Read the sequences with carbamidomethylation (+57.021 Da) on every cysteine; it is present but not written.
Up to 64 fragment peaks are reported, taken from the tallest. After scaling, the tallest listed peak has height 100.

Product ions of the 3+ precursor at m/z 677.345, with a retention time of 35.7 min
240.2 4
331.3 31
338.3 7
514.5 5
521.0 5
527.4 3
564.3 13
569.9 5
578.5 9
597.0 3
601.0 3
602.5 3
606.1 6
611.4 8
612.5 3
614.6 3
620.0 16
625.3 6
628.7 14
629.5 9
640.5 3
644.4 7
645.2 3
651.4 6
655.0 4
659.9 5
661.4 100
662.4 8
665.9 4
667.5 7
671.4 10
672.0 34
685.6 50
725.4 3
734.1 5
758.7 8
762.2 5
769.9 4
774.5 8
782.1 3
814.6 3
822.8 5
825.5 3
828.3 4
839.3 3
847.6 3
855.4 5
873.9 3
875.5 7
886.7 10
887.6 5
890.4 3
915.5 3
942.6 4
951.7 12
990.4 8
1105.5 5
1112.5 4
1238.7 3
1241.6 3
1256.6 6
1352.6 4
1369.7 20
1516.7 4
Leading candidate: KEKKPGEQDDTIPPEYR, probability 99%
Modifications: none
Formula: C88H140N24O31
Matched intensity: 71%
Backbone bonds with an ion: 11 of 16
Order taken from the database: G6-Q8, P14-E15, Y16-R17
Labelled peaks: y2 at 338.3, y4 at 564.3, y5 at 661.4, y5^2+ at 331.3, y6 at 774.5, y7 at 875.5, y8 at 990.4, y9 at 1105.5, y13 at 1516.7, y13^2+ at 758.7, y15^2+ at 886.7, y16^2+ at 951.7, b4 at 514.5, b5 at 611.4, b9^2+ at 521.0, b10^2+ at 578.5, b11 at 1256.6, b11^2+ at 628.7, b12 at 1369.7, b12^2+ at 685.6, b13^2+ at 734.1, y5-NH3 at 644.4, b2-H2O at 240.2, b6-NH3 at 651.4, b11-H2O at 1238.7, b11-H2O^2+ at 620.0, a6 at 640.5, precursor-H2O^3+ at 671.4, b5 13C at 612.5, y5-NH3 13C at 645.2, y5 13C at 662.4

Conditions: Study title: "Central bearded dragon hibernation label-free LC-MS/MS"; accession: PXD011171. organism=Pogona vitticeps. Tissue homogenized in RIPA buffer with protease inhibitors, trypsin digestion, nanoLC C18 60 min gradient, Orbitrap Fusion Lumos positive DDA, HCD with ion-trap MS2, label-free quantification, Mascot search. The digesting enzyme was trypsin. Instrument | Orbitrap Fusion Lumos. Low-resolution MS/MS; allow 0.5 m/z on fragment masses.